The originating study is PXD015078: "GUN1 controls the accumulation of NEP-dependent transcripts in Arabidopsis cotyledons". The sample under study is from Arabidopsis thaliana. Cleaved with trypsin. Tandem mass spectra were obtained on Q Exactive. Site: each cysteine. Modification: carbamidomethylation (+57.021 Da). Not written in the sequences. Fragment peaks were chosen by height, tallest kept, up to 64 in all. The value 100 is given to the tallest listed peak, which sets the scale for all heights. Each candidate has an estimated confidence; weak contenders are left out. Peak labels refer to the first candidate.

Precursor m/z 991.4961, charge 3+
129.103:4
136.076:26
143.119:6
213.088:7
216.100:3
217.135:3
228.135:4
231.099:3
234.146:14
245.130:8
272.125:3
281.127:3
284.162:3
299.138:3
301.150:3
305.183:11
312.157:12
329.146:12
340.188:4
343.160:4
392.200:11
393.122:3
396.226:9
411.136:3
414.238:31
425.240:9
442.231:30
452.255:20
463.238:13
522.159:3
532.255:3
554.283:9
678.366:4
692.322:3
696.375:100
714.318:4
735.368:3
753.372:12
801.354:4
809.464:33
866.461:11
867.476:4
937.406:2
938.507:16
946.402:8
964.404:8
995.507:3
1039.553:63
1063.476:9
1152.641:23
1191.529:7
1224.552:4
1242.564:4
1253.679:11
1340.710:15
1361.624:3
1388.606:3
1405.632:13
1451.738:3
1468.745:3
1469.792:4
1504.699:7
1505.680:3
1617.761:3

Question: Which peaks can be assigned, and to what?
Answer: 129.103 -> y1-H2O, 136.076 -> imm Y, 143.119 -> a2, 213.088 -> int PD, 216.100 -> int QS, 217.135 -> int PF-CO, 228.135 -> int VQ, 231.099 -> int TE, 234.146 -> y2, 245.130 -> int PF, 272.125 -> int N[+0.9840]GV, 305.183 -> y3, 312.157 -> int VPD, 340.188 -> int ELP, 343.160 -> b4, 392.200 -> int PFF, 393.122 -> int CSY-H2O, 396.226 -> y7-H2O(2+), 411.136 -> int CSY, 414.238 -> a5, 425.240 -> int PDVI, 442.231 -> b5, 452.255 -> y4, 463.238 -> int PFFA, 554.283 -> int PDVIE, 678.366 -> y6-H2O, 696.375 -> y6, 714.318 -> int PDVIEC, 735.368 -> b8-H2O, 753.372 -> b8, 809.464 -> y7, 866.461 -> b9, 938.507 -> y8, 995.507 -> b10, 1039.553 -> y9, 1152.641 -> y10, 1224.552 -> b12-H2O, 1242.564 -> b12, 1253.679 -> y11, 1340.710 -> y12, 1388.606 -> b13-NH3, 1405.632 -> b13, 1451.738 -> y13-NH3, 1468.745 -> y13, 1504.699 -> b14

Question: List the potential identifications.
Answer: {"GLN[+0.9840]GVPDVIECSYVQSTITELPFFASK": "good, 95%"}